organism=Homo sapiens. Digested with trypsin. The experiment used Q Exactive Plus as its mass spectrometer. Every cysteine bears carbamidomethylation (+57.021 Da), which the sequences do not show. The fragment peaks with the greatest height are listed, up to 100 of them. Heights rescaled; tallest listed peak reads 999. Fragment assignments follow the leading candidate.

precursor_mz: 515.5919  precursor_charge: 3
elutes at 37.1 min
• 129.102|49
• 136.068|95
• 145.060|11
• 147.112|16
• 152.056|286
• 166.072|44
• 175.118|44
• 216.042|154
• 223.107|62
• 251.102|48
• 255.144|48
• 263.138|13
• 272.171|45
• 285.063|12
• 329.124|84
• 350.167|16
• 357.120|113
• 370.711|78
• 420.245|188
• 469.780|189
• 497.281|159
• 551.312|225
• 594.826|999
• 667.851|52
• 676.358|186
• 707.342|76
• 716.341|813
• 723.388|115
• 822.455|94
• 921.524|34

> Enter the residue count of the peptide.
Number of residues: 12.

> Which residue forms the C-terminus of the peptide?
Arginine, R.

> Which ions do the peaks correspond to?
594.826 is y(10)++; 716.341 is y(11)++; 551.312 is y(9)++; 469.780 is y(8)++; 420.245 is y(7)++; 497.281 is y(4)+; 216.042 is Imm-Y(ph); 723.388 is y(6)-NH3+; 357.120 is b(2)+; 822.455 is y(7)-NH3+; 329.124 is a(2)+; 370.711 is y(6)++; 707.342 is y(11)-H2O++; 223.107 is internal SY-CO; 251.102 is internal SY; 255.144 is y(2)-NH3+; 272.171 is y(2)+; 175.118 is y(1)+; 921.524 is y(8)-NH3+; 350.167 is internal SYV; 263.138 is internal YV

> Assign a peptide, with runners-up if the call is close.
IY[Phospho]SYVVSRPQPR
P(correct): 99%
Other contenders: nothing close

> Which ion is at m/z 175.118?
The signal at m/z 175.118 corresponds to y(1)+, namely the last residue (R), charge 1+.

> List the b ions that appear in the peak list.
b2.

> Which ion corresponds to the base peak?
What appears at m/z 594.826 is y(10)++, namely the last 10 residues (SYVVSRPQPR), charge 2+.

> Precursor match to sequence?
The error is -0.6 ppm relative to the theoretical m/z of 515.5922.